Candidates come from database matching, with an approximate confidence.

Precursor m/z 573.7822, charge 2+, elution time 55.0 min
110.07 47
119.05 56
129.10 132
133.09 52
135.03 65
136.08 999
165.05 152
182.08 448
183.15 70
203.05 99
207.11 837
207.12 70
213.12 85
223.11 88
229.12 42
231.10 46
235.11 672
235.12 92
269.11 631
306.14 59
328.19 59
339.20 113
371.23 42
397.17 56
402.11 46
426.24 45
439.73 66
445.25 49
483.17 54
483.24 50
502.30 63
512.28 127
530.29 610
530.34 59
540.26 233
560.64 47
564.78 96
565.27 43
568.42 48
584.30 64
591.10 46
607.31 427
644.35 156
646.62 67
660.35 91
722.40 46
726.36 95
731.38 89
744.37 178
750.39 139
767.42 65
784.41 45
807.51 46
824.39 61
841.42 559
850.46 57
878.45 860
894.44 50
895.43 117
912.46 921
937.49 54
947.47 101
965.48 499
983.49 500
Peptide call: YAAPHPLQSY
P(correct): 0.99
Modifications: none
Theoretical neutral mass: 1145.5506 Da
Intensity explained: 78%
Bond coverage: 8 of 9
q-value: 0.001
From protein: Proline-rich protein 12 (PRR12, Q9ULL5)
Peak assignments:
136.08,Imm-Y
912.46,y8+
878.45,b8+
207.11,a2+
235.11,b2+
269.11,y2+
841.42,y7+
983.49,y9+
965.48,b9+
182.08,y1+
607.31,y5+
540.26,b5+
744.37,y6+
750.39,b7+
895.43,y8-NH3+
339.20,PLQ internal
947.47,b9-H2O+
564.78,parent-H2O++
726.36,y6-H2O+
235.12,PH internal
660.35,PHPLQS internal
207.12,PH-CO internal
439.73,b8++
824.39,y7-NH3+
306.14,b3+
850.46,a8+
397.17,y3+
937.49,a9+
894.44,y8-H2O+
483.24,b9++
445.25,PHPL internal
110.07,Imm-H
722.40,a7+
565.27,parent-NH3++

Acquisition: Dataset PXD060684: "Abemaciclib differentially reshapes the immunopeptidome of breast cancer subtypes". The analysed material came from Homo sapiens. Sample conditions: strain: CAMA-1; material: cell line; health: breast adenocarcinoma (HR+); treatment: abemaciclib. No protease was added before measurement. Measurements were performed with LTQ FT as the instrument.